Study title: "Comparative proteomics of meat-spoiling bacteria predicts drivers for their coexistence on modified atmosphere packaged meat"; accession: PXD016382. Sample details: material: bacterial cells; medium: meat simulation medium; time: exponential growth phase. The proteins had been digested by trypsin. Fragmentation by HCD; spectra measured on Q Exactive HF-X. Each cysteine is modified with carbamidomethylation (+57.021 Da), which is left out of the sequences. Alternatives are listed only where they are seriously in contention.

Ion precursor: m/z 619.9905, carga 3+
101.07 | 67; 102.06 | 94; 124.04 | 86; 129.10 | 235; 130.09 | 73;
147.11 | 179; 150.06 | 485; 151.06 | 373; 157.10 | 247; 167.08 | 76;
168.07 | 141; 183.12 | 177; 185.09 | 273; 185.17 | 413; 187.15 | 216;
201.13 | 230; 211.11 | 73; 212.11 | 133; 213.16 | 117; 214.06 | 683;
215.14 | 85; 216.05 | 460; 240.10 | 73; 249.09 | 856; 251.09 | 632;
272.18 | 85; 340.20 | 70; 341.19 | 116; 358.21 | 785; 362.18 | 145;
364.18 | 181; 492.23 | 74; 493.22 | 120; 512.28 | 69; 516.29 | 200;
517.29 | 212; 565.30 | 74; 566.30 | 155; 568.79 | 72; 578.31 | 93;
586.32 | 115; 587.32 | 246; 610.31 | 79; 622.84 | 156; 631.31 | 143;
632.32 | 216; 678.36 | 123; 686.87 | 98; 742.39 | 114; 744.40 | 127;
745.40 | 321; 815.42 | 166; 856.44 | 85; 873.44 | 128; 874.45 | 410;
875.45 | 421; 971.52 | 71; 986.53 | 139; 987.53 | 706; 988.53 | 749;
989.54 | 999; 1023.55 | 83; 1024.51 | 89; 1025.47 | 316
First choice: EVEQQLNQLDKEQTR
Est. probability: 90%
Alternatives: -
PTMs: none
Intensity explained: 9%
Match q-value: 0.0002
From protein: Nuclease SbcCD subunit C (RAK27_05725, A0AAW9JS82)
Position in protein: 438-452
Order not fixed by the main ion series: E1-V2, E3-Q4, N7-R15
Fragment assignments: 566.30 -> y9^2, 622.84 -> y10^2, 686.87 -> y11^2, 815.42 -> y13^2, 678.36 -> y11-NH3^2, 742.39 -> y12-NH3^2, 856.44 -> y14-NH3^2, 211.11 -> b2-H2O, 102.06 -> a1, 201.13 -> a2